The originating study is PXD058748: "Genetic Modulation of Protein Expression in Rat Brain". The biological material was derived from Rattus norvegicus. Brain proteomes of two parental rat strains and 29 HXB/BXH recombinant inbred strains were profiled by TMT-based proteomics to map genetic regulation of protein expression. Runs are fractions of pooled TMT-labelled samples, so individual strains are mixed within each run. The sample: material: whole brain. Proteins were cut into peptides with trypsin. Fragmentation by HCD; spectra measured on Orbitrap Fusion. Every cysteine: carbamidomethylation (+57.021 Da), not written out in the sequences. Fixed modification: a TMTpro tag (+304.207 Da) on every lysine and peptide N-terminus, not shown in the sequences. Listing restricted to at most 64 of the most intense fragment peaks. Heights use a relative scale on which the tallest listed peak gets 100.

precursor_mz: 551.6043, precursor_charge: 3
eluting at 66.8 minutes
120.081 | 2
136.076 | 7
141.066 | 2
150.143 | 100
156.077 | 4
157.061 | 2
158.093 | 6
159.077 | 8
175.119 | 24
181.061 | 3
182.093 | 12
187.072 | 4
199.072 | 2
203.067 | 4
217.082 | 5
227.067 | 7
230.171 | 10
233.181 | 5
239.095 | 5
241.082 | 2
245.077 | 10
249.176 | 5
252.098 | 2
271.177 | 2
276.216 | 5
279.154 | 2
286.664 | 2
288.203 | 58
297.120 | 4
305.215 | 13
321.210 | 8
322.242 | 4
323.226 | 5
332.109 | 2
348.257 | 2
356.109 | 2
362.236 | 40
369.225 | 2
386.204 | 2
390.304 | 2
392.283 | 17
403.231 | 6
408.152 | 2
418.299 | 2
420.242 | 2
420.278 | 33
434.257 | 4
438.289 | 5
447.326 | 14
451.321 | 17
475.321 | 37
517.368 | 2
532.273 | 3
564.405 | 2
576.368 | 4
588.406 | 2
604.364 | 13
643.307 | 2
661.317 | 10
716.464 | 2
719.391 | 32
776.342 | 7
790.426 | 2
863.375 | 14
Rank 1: GIEDASDEEDLR (very strong)
Mods: only the fixed ones; Precursor mass error: +3.0 ppm; Protein match: Protein kinase C and casein kinase substrate in neurons 3 (Pacsin3, A0A8I6AS02); Residues: 363-374; Species: Rattus norvegicus; Residues whose order the peaks leave open: none
Fragment matches: y1 +R at 175.119 | y2 +L at 288.203 | y3 +D at 403.231 | y4 +E at 532.273 | y5 +E at 661.317 | y6 +D at 776.342 | y7 +S at 863.375 | b1 +G at 362.236 | b2 +I at 475.321 | b3 +E at 604.364 | b4 +D at 719.391 | b5 +A at 790.426 | y1-NH3 at 158.093 | y2-NH3 at 271.177 | y3-NH3 at 386.204 | y5-H2O at 643.307 | a2 at 447.326 | a3 at 576.368 | int(AS-H2O) at 141.066 | int(AS) at 159.077 | int(DA) at 187.072 | int(SD) at 203.067 | int(ED-CO) at 217.082 | int(ED-H2O) at 227.067 | int(ED) at 245.077 | int(SDE) at 332.109 | tag ion at 305.215